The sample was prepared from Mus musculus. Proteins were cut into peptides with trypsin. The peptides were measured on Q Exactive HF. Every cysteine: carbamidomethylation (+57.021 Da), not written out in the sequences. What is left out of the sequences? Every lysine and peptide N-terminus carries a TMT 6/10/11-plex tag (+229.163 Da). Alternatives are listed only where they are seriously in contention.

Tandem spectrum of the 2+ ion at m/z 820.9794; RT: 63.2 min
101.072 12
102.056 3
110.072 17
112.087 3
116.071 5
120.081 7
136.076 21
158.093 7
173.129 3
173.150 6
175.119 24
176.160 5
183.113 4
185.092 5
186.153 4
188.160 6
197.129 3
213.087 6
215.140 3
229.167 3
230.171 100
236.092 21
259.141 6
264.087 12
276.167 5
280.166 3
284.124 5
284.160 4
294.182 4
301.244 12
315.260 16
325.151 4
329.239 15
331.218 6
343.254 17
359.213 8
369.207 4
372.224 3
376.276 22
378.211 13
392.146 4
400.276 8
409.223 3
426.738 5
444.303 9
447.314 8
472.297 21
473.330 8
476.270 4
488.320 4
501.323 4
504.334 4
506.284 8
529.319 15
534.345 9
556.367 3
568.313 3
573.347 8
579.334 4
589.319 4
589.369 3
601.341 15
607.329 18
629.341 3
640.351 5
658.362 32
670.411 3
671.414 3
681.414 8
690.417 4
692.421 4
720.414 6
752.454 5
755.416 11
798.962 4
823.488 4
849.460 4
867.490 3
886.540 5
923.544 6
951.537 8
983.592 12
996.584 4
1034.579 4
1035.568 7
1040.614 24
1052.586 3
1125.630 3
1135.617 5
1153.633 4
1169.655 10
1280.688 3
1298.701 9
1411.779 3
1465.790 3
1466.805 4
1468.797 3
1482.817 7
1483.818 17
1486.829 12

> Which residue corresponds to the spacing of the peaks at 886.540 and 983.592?
That is a gap of 97.052, so it matches proline (P) (residue mass 97.053).

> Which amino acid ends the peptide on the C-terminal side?
Residue: arginine (R).

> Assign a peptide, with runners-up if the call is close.
LEEGPPVTTVLTR [confident]

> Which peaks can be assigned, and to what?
{"Imm-E": 102.056, "Imm-R-NH3": 112.087, "y1-NH3": 158.093, "y1": 175.119, "whole tag": 230.171, "y2-NH3": 259.141, "y2": 276.167, "internal EGP": 284.124, "internal PPV": 294.182, "a1": 315.260, "b1": 343.254, "y3-NH3": 372.224, "a2": 444.303, "b2": 472.297, "y4": 488.320, "a3": 573.347, "y5": 589.369, "b3": 601.341, "b4-H2O": 640.351, "b4": 658.362, "y6": 690.417, "b5": 755.416, "y8": 886.540, "a7": 923.544, "b7": 951.537, "y9": 983.592, "b8-H2O": 1034.579, "y10": 1040.614, "b8": 1052.586, "a9": 1125.630, "b9-H2O": 1135.617, "b9": 1153.633, "y11": 1169.655, "y12-H2O": 1280.688, "y12": 1298.701}

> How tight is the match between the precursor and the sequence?
+5.8 ppm, based on a calculated m/z of 820.9747.

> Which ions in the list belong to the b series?
b1, b2, b3, b4, b5, b7, b8 and b9.

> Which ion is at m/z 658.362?
The ion observed at m/z 658.362 is b4. It represents the first 4 residues (LEEG), charge 1+.

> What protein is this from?
Pyruvate dehydrogenase E1 component subunit alpha, somatic form, mitochondrial (Pdha1, P35486), residues 46 to 58.